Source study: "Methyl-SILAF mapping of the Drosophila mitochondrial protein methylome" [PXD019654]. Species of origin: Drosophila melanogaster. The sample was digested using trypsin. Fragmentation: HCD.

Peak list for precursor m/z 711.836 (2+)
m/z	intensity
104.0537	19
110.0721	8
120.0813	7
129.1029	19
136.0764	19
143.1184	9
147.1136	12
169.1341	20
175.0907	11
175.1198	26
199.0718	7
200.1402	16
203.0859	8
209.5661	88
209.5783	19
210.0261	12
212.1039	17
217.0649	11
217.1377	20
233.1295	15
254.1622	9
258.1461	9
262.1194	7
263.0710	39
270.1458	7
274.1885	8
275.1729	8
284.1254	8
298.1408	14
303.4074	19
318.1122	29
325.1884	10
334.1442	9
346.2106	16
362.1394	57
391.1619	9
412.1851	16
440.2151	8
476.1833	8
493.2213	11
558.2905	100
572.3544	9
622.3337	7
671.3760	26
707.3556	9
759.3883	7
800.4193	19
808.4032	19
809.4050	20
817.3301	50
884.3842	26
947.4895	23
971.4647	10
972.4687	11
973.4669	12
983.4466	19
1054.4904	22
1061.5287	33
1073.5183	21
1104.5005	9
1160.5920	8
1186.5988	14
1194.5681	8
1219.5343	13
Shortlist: {"M(ox)DVNFEIPDAQK": "99%"}
Modified residues: oxidation on M1 | Calculated mass: 1421.6497 Da | Explained intensity: 40% | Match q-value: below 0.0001 | Taxon: Drosophila melanogaster | Measured neutral mass: 1421.657 Da | Residues whose order the peaks leave open: M1-D2, P8-D9
Peak assignments: y1 +K 147.1136 | y2 +Q 275.1729 | y3 +A 346.2106 | y5 +PD 558.2905 | y6 +I 671.3760 | y7 +E 800.4193 | y8 +F 947.4895 | y9 +N 1061.5287 | y10 +V 1160.5920 | b2 +M(ox)D 263.0710 | b3 +V 362.1394 | b4 +N 476.1833 | y1-18 129.1029 | y2-17 258.1461 | b2-64 199.0718 | b3-64 298.1408 | b4-64 412.1851 | a3 334.1442 | internal-PDA 284.1254 | internal-NFE 391.1619 | imm. M 104.0537 | imm. F 120.0813
Probably mixed in: MADMYTTLSAC(cam)R, 2+, precursor 710.31. Ions: y1 175.1198 | b2 203.0859 | b3 318.1122 | y4 493.2213 | y6 707.3556 | y7 808.4032 | y8 971.4647